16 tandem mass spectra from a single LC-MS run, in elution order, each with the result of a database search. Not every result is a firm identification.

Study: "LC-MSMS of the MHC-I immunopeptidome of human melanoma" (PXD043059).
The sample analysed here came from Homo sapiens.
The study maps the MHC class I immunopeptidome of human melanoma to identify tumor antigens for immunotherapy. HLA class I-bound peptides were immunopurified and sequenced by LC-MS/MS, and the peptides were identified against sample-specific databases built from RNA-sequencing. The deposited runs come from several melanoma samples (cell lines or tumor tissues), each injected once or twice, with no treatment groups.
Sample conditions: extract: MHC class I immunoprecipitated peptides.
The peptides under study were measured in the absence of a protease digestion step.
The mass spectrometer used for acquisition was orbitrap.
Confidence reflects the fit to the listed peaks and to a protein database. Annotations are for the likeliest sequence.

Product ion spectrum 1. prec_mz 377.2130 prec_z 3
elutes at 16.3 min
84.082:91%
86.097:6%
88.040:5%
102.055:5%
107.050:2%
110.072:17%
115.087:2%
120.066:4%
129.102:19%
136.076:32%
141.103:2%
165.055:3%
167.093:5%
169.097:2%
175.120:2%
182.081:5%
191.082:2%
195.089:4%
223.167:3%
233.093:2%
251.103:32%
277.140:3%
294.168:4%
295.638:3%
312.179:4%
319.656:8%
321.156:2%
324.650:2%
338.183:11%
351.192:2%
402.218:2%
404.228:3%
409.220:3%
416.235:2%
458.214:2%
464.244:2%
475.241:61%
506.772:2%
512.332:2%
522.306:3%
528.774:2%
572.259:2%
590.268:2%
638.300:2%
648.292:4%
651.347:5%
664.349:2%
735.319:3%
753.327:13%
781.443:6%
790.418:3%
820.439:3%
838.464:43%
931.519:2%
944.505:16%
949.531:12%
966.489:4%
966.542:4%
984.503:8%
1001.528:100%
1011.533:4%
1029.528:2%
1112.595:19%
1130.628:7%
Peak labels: 182.081 is y1 +Y, 338.183 is y2 +R, 409.220 is y3 +A, 522.306 is y4 +I, 651.347 is y5 +E, 404.228 is y6^2 +R, 944.505 is y7 +H, 1001.528 is y8 +G, 321.156 is y2-17, 790.418 is y6-17, 464.244 is y7-17^2, 984.503 is y8-17, 169.097 is b2-17, 931.519 is b8-17, 351.192 is int. GHR, 84.082 is immonium K-17, 86.097 is immonium L/I, 102.055 is immonium E, 110.072 is immonium H, 136.076 is immonium Y
Peptide: KGHREIARY - high, 99%
PTMs: none; Intensity explained: 50%; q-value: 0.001; Taxon: Homo sapiens; Precursor neutral mass: 1128.617 Da

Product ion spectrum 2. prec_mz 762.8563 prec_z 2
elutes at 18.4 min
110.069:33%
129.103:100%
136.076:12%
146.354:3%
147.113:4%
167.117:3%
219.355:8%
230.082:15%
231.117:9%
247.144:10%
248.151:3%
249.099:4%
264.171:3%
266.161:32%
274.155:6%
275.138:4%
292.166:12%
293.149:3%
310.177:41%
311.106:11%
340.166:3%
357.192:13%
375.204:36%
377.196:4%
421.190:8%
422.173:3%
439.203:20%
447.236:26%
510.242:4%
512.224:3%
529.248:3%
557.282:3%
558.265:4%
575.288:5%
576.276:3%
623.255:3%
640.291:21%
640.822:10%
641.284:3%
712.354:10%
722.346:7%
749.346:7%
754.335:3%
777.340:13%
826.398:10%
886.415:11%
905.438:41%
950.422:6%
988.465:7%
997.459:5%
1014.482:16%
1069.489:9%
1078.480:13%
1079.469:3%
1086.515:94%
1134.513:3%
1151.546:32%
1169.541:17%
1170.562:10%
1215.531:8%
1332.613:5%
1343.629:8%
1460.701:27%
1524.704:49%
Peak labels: 310.177 is y2 +KY, 447.236 is y3 +H, 712.354 is y5 +HQ, 826.398 is y6 +N, 1086.515 is y8 +PY, 292.166 is b2 +KY, 439.203 is b3 +M(+15.99), 950.422 is b7, 1078.480 is b8 +Q, 1215.531 is b9 +H, 1343.629 is b10 +K, 293.149 is y2-17, 557.282 is y4-18, 558.265 is y4-17, 1069.489 is y8-17, 1332.613 is y10-64, 274.155 is b2-18, 275.138 is b2-17, 375.204 is b3-64, 421.190 is b3-18, 422.173 is b3-17, 1014.482 is b8-64, 1151.546 is b9-64, 264.171 is a2, 1524.704 is p, 512.224 is int. PYNH, 777.340 is int. PYNHQH, 136.076 is immonium Y
Peptide: KYM(+15.99)PYNHQHKY - high, 99%
PTMs: oxidation on M3; Intensity explained: 51%; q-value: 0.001; Taxon: Homo sapiens; Precursor neutral mass: 1523.698 Da

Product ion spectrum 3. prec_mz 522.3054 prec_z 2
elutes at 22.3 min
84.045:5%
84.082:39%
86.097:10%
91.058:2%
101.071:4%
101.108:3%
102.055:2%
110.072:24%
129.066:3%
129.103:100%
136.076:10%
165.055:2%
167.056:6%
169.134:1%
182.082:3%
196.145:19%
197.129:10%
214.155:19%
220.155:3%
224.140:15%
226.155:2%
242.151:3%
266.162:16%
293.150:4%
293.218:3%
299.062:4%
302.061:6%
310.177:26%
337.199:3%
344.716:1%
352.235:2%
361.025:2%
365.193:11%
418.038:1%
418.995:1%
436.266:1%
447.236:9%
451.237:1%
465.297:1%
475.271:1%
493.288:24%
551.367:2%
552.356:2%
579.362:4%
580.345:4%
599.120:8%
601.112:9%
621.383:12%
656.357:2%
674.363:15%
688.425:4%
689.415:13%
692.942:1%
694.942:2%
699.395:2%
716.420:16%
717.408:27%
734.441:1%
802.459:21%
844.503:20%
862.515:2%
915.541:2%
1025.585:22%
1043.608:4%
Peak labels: 182.082 is y1 +Y, 310.177 is y2 +K, 447.236 is y3 +H, 674.363 is y6 +GGI, 802.459 is y7 +K, 915.541 is y8 +L, 242.151 is b2 +QL, 293.150 is y2-17, 224.140 is b2-18, 352.235 is b3-18, 579.362 is b6-18, 580.345 is b6-17, 716.420 is b7-18, 717.408 is b7-17, 101.071 is a1, 214.155 is a2, 1043.608 is p, 266.162 is int. HK, 365.193 is int. GGIH, 436.266 is int. GIHK, 84.045 is immonium Q-17, 84.082 is immonium K-17, 86.097 is immonium L/I, 101.108 is immonium K, 110.072 is immonium H, 136.076 is immonium Y
Peptide: QLKGGIHKY - high, 99%
PTMs: none; Intensity explained: 50%; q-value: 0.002; Taxon: Homo sapiens; Precursor neutral mass: 1042.596 Da

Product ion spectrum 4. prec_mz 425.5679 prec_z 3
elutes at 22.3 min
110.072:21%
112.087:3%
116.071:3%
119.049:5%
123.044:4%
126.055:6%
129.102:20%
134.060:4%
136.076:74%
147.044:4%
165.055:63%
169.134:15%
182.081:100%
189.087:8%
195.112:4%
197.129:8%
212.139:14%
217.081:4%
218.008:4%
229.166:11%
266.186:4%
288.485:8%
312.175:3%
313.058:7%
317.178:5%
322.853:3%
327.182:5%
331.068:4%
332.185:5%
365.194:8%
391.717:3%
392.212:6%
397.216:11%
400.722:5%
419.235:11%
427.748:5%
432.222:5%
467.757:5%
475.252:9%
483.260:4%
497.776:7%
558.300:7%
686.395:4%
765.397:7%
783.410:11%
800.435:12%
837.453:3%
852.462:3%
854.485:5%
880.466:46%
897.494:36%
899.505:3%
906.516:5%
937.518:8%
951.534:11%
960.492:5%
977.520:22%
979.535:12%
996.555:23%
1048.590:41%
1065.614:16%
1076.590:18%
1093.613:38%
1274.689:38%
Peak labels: 182.081 is y1 +Y, 475.252 is y4 +PPV, 558.300 is b5, 686.395 is b6 +K, 800.435 is b7 +N, 400.722 is b7^2, 897.494 is b8 +P, 497.776 is b9^2 +P, 1093.613 is b10 +V, 783.410 is b7-17, 391.717 is b7-18^2, 392.212 is b7-17^2, 880.466 is b8-17, 977.520 is b9-17, 1076.590 is b10-17, 1065.614 is a10, 1274.689 is p, 169.134 is int. PV-28, 195.112 is int. PP, 197.129 is int. PV, 112.087 is immonium R-17, 136.076 is immonium Y
Peptide: KSRGEKNPPVY - high, 99%
PTMs: none; Intensity explained: 55%; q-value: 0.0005; Taxon: Homo sapiens; Precursor neutral mass: 1273.682 Da

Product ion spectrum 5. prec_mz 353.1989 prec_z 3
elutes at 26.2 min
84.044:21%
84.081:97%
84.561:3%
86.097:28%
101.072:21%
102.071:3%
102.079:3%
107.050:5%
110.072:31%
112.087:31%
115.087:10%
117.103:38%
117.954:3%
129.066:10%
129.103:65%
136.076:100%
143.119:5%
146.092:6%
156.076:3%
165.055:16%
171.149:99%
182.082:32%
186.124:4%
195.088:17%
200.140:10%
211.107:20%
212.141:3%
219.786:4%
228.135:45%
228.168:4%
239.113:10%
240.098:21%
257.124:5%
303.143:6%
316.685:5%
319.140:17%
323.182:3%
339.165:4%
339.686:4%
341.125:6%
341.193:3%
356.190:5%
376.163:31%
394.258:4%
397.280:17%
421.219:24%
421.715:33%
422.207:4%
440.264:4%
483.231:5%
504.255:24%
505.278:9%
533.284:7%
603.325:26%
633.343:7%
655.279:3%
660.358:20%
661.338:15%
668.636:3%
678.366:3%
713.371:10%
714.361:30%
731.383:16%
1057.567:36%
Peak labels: 182.082 is y1 +Y, 319.140 is y2 +H, 376.163 is y3 +G, 504.255 is y4 +K, 603.325 is y5 +V, 731.383 is y6 +Q, 714.361 is y6-17, 421.715 is y7-17^2, 171.149 is a2, 323.182 is int. KGH, 356.190 is int. VQQ, 84.044 is immonium Q-17, 84.081 is immonium K-17, 101.072 is immonium Q, 110.072 is immonium H, 136.076 is immonium Y
Peptide: VVQQVKGHY - medium, 80% or VQVQVKGHY - very low, 15%
The order of two neighbouring residues is in doubt.
Precursor neutral mass: 1056.575 Da

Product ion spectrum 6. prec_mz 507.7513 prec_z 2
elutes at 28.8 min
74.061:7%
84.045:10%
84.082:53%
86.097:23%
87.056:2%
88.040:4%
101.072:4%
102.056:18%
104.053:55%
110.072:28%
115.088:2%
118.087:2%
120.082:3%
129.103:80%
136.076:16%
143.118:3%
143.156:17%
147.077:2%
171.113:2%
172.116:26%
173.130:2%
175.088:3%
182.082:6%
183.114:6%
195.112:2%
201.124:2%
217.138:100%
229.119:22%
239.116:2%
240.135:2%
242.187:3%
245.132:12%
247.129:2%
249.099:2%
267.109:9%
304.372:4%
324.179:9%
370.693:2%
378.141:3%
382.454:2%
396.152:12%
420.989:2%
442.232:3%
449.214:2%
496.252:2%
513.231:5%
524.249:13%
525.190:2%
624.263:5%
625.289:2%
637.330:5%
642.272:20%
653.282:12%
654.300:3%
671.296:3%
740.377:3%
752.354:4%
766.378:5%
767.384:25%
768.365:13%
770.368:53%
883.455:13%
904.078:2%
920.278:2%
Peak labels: 118.087 is y1 +V, 247.129 is y2 +E, 513.231 is y4 +EH, 642.272 is y5 +E, 770.368 is y6 +K, 883.455 is y7 +L, 442.232 is y7^2, 245.132 is b2 +ML, 768.365 is b6, 449.214 is b7^2 +E, 229.119 is y2-18, 624.263 is y5-18, 752.354 is y6-18, 217.138 is a2, 740.377 is a6, 239.116 is int. EH-28, 242.187 is int. LK, 249.099 is int. EH-18, 267.109 is int. EH, 378.141 is int. EEH-18, 396.152 is int. EEH, 524.249 is int. KEEH, 84.045 is immonium E-18, 84.082 is immonium K-17, 86.097 is immonium L/I, 102.056 is immonium E, 104.053 is immonium M, 110.072 is immonium H
Peptide: MLKEEHEV - high, 99%
PTMs: none; Intensity explained: 64%; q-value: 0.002; Taxon: Homo sapiens; Precursor neutral mass: 1013.488 Da

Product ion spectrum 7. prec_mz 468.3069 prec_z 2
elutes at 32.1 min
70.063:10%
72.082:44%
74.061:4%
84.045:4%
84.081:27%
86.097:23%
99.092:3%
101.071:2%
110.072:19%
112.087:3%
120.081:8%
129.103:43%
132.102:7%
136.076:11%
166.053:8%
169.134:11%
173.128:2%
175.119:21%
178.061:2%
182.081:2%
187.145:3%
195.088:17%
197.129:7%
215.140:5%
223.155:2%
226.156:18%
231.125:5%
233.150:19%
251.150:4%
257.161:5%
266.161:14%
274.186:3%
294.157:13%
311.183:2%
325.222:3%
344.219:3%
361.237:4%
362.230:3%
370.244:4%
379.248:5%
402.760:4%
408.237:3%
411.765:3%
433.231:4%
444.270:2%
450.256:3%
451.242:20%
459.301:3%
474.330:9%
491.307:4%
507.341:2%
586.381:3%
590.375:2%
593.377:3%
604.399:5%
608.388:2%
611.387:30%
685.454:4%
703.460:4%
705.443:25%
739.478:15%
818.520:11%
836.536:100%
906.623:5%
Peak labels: 132.102 is y1 +L, 233.150 is y2 +T, 474.330 is y4 +KL, 611.387 is y5 +H, 739.478 is y6 +K, 370.244 is y6^2, 836.536 is y7 +P, 197.129 is b2 +VP, 325.222 is b3 +K, 590.375 is b5 +HK, 703.460 is b6 +L, 402.760 is b7^2 +T, 215.140 is y2-18, 593.377 is y5-18, 361.237 is y6-18^2, 818.520 is y7-18, 444.270 is b4-18, 685.454 is b6-18, 169.134 is a2, 459.301 is p-18^2, 226.156 is int. PK, 266.161 is int. KH, 379.248 is int. HKL, 491.307 is int. PKHK, 507.341 is int. KHKL, 705.443 is int. PKHKLT, 70.063 is immonium P, 72.082 is immonium V, 74.061 is immonium T, 84.081 is immonium K-17, 86.097 is immonium L/I, 110.072 is immonium H
Peptide: VPKHKLTL - high, 99%
PTMs: none; Intensity explained: 67%; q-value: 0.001; Taxon: Homo sapiens; Precursor neutral mass: 934.599 Da

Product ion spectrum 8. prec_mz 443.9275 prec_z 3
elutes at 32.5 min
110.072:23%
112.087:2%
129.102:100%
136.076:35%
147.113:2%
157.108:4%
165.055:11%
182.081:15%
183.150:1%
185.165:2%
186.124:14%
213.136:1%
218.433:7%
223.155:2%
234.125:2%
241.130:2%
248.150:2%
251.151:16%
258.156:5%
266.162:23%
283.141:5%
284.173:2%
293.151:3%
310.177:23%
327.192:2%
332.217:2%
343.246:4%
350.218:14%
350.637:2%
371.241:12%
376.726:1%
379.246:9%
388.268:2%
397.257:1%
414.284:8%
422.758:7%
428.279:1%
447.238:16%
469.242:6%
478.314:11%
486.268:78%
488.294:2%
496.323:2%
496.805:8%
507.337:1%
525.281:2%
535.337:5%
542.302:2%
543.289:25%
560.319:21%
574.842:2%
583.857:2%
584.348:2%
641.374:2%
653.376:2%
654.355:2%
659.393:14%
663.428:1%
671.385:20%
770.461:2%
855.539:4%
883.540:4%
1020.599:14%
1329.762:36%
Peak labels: 182.081 is y1 +Y, 310.177 is y2 +K, 447.238 is y3 +H, 560.319 is y4 +L, 659.393 is y5 +V, 422.758 is y7^2 +GK, 258.156 is b2 +RT, 371.241 is b3 +I, 186.124 is b3^2, 486.268 is b4 +D, 543.289 is b5 +G, 671.385 is b6 +K, 770.461 is b7 +V, 883.540 is b8 +L, 1020.599 is b9 +H, 574.842 is b10^2 +K, 293.151 is y2-17, 241.130 is b2-17, 469.242 is b4-17, 525.281 is b5-18, 653.376 is b6-18, 654.355 is b6-17, 327.192 is b6-18^2, 376.726 is b7-18^2, 343.246 is a3, 855.539 is a8, 1329.762 is p, 223.155 is int. LH-28, 251.151 is int. LH, 266.162 is int. HK, 350.218 is int. VLH, 379.246 is int. LHK, 478.314 is int. KVLH, 110.072 is immonium H, 112.087 is immonium R-17, 136.076 is immonium Y
Peptide: RTIDGKVLHKY - high, 99%
PTMs: none; Intensity explained: 72%; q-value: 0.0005; Taxon: Homo sapiens; Precursor neutral mass: 1328.761 Da

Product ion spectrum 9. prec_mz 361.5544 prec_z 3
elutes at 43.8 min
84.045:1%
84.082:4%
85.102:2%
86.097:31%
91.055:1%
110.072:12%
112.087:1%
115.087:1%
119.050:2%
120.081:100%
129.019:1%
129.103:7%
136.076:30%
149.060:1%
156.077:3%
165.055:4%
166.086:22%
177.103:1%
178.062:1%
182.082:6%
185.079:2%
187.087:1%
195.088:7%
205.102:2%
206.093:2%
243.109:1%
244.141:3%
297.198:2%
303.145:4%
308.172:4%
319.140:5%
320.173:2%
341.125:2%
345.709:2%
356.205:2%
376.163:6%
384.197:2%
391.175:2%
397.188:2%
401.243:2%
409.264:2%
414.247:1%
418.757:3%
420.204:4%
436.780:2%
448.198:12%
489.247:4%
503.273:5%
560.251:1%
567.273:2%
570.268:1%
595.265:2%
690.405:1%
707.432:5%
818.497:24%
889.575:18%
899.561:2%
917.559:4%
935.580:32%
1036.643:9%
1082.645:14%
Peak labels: 166.086 is y1 +F, 320.173 is b2 +YR, 690.405 is b5 +LTR, 345.709 is b5^2, 818.497 is b6 +K, 917.559 is b7 +V, 303.145 is b2-17, 401.243 is b6-17^2, 899.561 is b7-18, 889.575 is a7, 1082.645 is p, 84.082 is immonium K-17, 86.097 is immonium L/I, 112.087 is immonium R-17, 120.081 is immonium F, 136.076 is immonium Y
Peptide: YRLTRKVF - fairly high, 90%
PTMs: none; Intensity explained: 60%; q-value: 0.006; Taxon: Homo sapiens; Precursor neutral mass: 1081.641 Da

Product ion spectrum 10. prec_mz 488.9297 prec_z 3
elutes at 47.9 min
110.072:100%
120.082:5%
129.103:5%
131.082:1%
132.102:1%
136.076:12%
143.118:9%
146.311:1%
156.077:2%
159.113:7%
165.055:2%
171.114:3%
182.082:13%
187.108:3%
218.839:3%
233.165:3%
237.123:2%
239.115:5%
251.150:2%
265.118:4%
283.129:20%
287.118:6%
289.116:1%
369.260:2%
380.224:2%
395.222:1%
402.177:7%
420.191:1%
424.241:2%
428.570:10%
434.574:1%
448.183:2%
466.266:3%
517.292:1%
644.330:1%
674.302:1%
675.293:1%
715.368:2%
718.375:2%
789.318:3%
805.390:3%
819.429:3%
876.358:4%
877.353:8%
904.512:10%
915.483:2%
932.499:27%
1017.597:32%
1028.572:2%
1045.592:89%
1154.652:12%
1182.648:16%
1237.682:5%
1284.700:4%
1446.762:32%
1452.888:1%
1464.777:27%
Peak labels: 182.082 is y1 +Y, 283.129 is y2 +T, 420.191 is y3 +H, 819.429 is b7, 932.499 is b8 +L, 1045.592 is b9 +L, 1182.648 is b10 +H, 265.118 is y2-18, 402.177 is y3-18, 424.241 is b3-17, 644.330 is b5-17, 715.368 is b6-17, 915.483 is b8-17, 1028.572 is b9-17, 904.512 is a8, 1017.597 is a9, 1154.652 is a10, 1464.777 is p, 239.115 is int. HT, 251.150 is int. LH, 110.072 is immonium H, 136.076 is immonium Y
Peptide: RQRYGASLLHTY - fairly high, 90%
PTMs: none; Intensity explained: 73%; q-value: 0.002; Taxon: Homo sapiens; Precursor neutral mass: 1463.767 Da

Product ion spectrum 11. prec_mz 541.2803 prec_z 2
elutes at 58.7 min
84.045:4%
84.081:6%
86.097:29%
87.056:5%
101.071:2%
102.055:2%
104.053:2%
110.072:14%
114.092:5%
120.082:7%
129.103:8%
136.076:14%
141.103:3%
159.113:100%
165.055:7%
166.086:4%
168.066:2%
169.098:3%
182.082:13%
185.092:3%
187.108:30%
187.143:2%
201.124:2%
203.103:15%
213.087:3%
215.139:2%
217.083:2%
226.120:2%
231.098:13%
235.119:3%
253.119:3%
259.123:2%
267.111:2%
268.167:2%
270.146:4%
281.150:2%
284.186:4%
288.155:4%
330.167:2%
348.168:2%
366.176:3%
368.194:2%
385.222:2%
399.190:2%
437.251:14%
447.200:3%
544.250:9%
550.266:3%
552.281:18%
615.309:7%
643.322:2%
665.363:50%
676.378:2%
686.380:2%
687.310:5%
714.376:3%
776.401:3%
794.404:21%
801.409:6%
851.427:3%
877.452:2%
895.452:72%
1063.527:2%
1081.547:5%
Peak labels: 182.082 is y1 +Y, 281.150 is y2 +V, 437.251 is y3 +R, 552.281 is y4 +D, 665.363 is y5 +L, 794.404 is y6 +E, 895.452 is y7 +T, 187.108 is b2 +SV, 288.155 is b3 +T, 801.409 is b7, 776.401 is y6-18, 877.452 is y7-18, 169.098 is b2-18, 270.146 is b3-18, 399.190 is b4-18, 159.113 is a2, 1081.547 is p, 201.124 is int. VT, 203.103 is int. TE-28, 213.087 is int. TE-18, 231.098 is int. TE, 330.167 is int. VTE, 385.222 is int. LDR, 84.045 is immonium E-18, 86.097 is immonium L/I, 102.055 is immonium E, 136.076 is immonium Y
Peptide: SVTELDRVY - high, 99%
PTMs: none; Intensity explained: 76%; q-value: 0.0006; Taxon: Homo sapiens; Precursor neutral mass: 1080.546 Da

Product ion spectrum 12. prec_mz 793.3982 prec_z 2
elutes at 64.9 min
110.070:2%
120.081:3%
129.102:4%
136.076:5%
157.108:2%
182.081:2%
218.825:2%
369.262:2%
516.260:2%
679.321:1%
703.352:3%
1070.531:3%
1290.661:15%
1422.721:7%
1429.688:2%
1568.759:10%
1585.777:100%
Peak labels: 182.081 is y1 +Y, 1070.531 is y8, 1429.688 is y11 +VME, 516.260 is b4, 679.321 is b5 +Y, 1290.661 is b10, 1585.777 is p, 136.076 is immonium Y
Peptide: RVMEYINRLDNY - fairly high, 90%
PTMs: none; Intensity explained: 79%; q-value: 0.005; Taxon: Homo sapiens; Precursor neutral mass: 1584.782 Da

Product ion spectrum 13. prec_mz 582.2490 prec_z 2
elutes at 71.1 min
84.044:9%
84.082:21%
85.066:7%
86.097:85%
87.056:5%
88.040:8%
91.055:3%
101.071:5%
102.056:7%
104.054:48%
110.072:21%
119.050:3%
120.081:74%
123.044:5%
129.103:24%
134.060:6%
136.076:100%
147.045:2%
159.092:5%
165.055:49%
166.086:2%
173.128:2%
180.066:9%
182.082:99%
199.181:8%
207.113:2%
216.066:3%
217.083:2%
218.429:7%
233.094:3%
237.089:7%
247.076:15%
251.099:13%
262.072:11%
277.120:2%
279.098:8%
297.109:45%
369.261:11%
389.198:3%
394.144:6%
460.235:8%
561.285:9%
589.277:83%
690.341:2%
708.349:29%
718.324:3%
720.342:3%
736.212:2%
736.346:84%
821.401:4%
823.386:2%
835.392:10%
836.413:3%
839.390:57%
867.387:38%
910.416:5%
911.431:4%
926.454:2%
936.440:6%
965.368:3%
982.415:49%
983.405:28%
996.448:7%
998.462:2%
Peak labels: 182.082 is y1 +Y, 297.109 is y2 +D, 389.198 is b3 +RTM, 460.235 is b4 +A, 589.277 is b5 +E, 736.346 is b6 +F, 867.387 is b7 +M, 982.415 is b8 +D, 279.098 is y2-18, 561.285 is a5, 708.349 is a6, 839.390 is a7, 233.094 is int. TM, 247.076 is int. MD, 277.120 is int. EF, 394.144 is int. FMD, 84.044 is immonium E-18, 88.040 is immonium D, 102.056 is immonium E, 104.054 is immonium M, 120.081 is immonium F, 136.076 is immonium Y
Peptide: RTMAEFMDY - high, 99%
PTMs: none; Intensity explained: 66%; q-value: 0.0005; Taxon: Homo sapiens; Precursor neutral mass: 1162.483 Da

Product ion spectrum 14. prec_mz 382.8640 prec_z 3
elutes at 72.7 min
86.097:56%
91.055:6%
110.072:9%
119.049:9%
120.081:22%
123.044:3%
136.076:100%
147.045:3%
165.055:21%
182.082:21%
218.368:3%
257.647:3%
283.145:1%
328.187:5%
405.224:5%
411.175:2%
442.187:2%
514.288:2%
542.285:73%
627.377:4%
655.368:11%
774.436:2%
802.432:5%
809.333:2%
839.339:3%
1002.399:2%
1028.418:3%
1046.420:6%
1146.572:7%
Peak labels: 182.082 is y1 +Y, 405.224 is b3 +RTF, 542.285 is b4 +H, 655.368 is b5 +I, 328.187 is b5^2, 802.432 is b6 +F, 514.288 is a4, 627.377 is a5, 774.436 is a6, 1146.572 is p, 86.097 is immonium L/I, 110.072 is immonium H, 120.081 is immonium F, 136.076 is immonium Y
Peptide: RTFHIFYY - high, 99%
PTMs: none; Intensity explained: 82%; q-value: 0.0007; Precursor neutral mass: 1145.570 Da

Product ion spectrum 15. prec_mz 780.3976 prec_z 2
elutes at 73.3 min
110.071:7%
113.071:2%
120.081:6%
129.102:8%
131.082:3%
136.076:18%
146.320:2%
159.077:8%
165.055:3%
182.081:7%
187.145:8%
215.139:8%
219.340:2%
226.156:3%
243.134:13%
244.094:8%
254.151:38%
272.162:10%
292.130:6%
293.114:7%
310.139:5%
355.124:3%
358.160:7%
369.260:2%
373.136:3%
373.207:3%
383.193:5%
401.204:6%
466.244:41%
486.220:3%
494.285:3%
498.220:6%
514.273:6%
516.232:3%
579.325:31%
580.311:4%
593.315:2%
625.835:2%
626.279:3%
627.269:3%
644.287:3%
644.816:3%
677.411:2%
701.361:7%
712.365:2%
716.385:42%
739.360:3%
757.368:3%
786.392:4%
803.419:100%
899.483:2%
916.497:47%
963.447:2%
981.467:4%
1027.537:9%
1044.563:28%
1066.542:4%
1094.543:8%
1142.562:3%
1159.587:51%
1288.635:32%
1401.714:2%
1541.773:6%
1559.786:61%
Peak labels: 182.081 is y1 +Y, 310.139 is y2 +Q, 466.244 is y3 +R, 579.325 is y4 +L, 716.385 is y5 +H, 803.419 is y6 +S, 916.497 is y7 +L, 1044.563 is y8 +Q, 1159.587 is y9 +D, 1288.635 is y10 +E, 644.816 is y10^2, 1401.714 is y11 +L, 701.361 is y11^2, 159.077 is b2 +GT, 272.162 is b3 +L, 401.204 is b4 +E, 516.232 is b5 +D, 644.287 is b6 +Q, 757.368 is b7 +L, 981.467 is b9 +SH, 1094.543 is b10 +L, 625.835 is b11^2 +R, 292.130 is y2-18, 293.114 is y2-17, 786.392 is y6-17, 899.483 is y7-17, 1027.537 is y8-17, 514.273 is y8-17^2, 1142.562 is y9-17, 254.151 is b3-18, 383.193 is b4-18, 498.220 is b5-18, 626.279 is b6-18, 627.269 is b6-17, 739.360 is b7-18, 963.447 is b9-18, 131.082 is a2, 373.207 is a4, 1559.786 is p, 187.145 is int. TL-28, 215.139 is int. TL, 243.134 is int. LE, 244.094 is int. DQ, 355.124 is int. EDQ-18, 358.160 is int. LED, 373.136 is int. EDQ, 486.220 is int. LEDQ, 494.285 is int. SHLR, 110.071 is immonium H, 136.076 is immonium Y
Peptide: GTLEDQLSHLRQY - high, 99%
PTMs: none; Intensity explained: 93%; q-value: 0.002; Taxon: Homo sapiens; Precursor neutral mass: 1558.781 Da

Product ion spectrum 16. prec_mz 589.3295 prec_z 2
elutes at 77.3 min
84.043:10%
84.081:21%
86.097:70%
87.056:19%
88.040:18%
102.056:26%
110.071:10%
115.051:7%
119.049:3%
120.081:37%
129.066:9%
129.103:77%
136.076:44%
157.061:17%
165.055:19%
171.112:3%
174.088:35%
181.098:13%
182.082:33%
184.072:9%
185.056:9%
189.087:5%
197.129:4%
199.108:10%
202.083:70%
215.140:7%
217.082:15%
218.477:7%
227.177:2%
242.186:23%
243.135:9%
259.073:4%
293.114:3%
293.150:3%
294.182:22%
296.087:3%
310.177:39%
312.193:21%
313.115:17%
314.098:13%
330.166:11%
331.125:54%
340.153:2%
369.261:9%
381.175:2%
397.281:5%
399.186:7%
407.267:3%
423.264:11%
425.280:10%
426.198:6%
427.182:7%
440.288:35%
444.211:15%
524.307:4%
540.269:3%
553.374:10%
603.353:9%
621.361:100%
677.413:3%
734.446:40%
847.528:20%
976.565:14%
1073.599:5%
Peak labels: 182.082 is y1 +Y, 310.177 is y2 +K, 423.264 is y3 +L, 524.307 is y4 +T, 621.361 is y5 +P, 734.446 is y6 +L, 847.528 is y7 +I, 976.565 is y8 +E, 202.083 is b2 +NS, 331.125 is b3 +E, 444.211 is b4 +I, 293.150 is y2-17, 603.353 is y5-18, 184.072 is b2-18, 185.056 is b2-17, 313.115 is b3-18, 314.098 is b3-17, 426.198 is b4-18, 427.182 is b4-17, 540.269 is b5-17, 87.056 is a1, 174.088 is a2, 171.112 is int. PT-28, 181.098 is int. PT-18, 189.087 is int. SE-28, 197.129 is int. TL-18, 199.108 is int. PT, 215.140 is int. TL, 217.082 is int. SE, 227.177 is int. IL, 242.186 is int. LK, 243.135 is int. EI, 294.182 is int. LPT-18, 312.193 is int. LPT, 330.166 is int. SEI, 425.280 is int. ILPT, 440.288 is int. PTLK, 84.043 is immonium E-18, 84.081 is immonium K-17, 86.097 is immonium L/I, 102.056 is immonium E, 136.076 is immonium Y
Peptide: NSEILPTLKY - high, 99%
PTMs: none; Intensity explained: 78%; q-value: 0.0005; Taxon: Homo sapiens; Precursor neutral mass: 1176.644 Da